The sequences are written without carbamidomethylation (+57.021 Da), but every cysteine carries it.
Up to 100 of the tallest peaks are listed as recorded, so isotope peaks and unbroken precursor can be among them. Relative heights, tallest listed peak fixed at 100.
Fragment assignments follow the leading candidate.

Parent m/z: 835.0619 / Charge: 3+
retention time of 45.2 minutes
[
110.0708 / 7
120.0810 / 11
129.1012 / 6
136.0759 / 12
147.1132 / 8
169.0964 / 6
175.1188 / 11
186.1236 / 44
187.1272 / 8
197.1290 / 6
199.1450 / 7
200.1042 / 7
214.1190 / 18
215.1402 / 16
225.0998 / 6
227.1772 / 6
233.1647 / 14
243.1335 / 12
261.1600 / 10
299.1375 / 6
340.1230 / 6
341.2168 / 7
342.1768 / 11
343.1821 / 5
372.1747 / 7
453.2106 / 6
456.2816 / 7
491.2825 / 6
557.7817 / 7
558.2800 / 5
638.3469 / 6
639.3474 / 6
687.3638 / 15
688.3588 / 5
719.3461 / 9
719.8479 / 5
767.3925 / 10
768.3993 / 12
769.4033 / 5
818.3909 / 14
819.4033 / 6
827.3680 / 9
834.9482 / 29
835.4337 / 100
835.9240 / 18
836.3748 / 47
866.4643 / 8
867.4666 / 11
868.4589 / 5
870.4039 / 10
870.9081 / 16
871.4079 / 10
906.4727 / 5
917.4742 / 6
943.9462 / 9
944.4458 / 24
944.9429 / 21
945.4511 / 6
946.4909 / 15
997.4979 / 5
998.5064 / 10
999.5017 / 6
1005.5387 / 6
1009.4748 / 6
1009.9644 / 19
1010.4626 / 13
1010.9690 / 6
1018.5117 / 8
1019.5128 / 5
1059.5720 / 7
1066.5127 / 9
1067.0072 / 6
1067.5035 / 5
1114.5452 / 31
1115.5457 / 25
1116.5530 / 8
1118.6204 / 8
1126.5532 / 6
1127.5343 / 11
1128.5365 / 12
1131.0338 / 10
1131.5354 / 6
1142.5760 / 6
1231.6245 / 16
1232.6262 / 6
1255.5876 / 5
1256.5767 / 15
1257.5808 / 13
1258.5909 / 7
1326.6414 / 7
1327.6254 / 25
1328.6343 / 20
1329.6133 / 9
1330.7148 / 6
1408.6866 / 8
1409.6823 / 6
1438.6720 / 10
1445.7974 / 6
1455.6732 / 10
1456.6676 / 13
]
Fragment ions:
175.1188	y(1) +R
870.9081	y(16) 2+
944.4458	y(17) 2+ +F
1009.9644	y(18) 2+ +M
1066.5127	y(19) 2+ +L
1131.0338	y(20) 2+ +E
243.1335	b(2) +EL
372.1747	b(3) +E
906.4727	y(8)-NH3
215.1402	a(2)
120.0810	immonium F
871.4079	y(16) 2+ iso1
944.9429	y(17) 2+ iso1
945.4511	y(17) 2+ iso2
1010.4626	y(18) 2+ iso1
1010.9690	y(18) 2+ iso2
1067.0072	y(19) 2+ iso1
1067.5035	y(19) 2+ iso2
1131.5354	y(20) 2+ iso1
Possible peptides:
  ELELMFGCQ[Deamidated]VEGDAAETPPRPR 0.65
Neutral mass: 2502.164 Da

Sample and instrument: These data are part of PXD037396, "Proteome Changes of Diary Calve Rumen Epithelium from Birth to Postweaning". The analysed material came from Bos taurus. Recorded for this sample: strain: Holstein; material: rumen epithelium. The protease here was trypsin. Mass spectrometer: Q Exactive HF. Fragmentation method: HCD.